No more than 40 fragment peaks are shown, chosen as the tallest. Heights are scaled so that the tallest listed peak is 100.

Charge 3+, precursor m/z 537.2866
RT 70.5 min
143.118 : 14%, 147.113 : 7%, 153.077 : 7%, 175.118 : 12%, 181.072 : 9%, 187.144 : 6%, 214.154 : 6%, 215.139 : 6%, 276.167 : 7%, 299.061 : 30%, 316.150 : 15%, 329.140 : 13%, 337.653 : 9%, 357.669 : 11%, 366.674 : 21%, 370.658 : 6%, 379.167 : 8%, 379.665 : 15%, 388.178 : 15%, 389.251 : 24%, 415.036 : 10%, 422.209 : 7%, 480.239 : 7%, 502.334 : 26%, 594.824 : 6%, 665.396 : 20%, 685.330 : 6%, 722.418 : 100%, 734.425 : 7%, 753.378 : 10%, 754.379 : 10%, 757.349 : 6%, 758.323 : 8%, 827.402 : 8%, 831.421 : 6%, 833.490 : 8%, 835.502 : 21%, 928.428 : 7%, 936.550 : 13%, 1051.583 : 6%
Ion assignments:
mz,ion
175.118,y1 +R
276.167,y2 +T
389.251,y3 +L
502.334,y4 +L
665.396,y5 +Y
722.418,y6 +G
835.502,y7 +I
936.550,y8 +T
1051.583,y9 +D
594.824,y10²⁺ +H
181.072,b1 +[+43.0058]-H
337.653,b5²⁺
388.178,b6²⁺ +T
329.140,b5-NH3²⁺
758.323,b6-NH3
379.665,b6-NH3²⁺
928.428,b8-NH3
153.077,a1
187.144,int TI-CO
215.139,int TI
Hits: {"[+43.0058]-HIQHDTIGYLLTR": 0.99}
Mods: carbamylation on the N-terminus | Explained intensity: 62% | From protein: N-alpha-acetyltransferase 25, NatB auxiliary subunit (NAA25, Q14CX7) | Stretches of unproven order: I2-Q3

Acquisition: Sample origin: Homo sapiens. Recorded for this sample: strain: NB4; material: cells; medium: RPMI-1640; method: label-free nanoLC-MS/MS, Q Exactive, Top10 HCD. The peptides result from digestion with trypsin. The spectra were recorded with HCD fragmentation.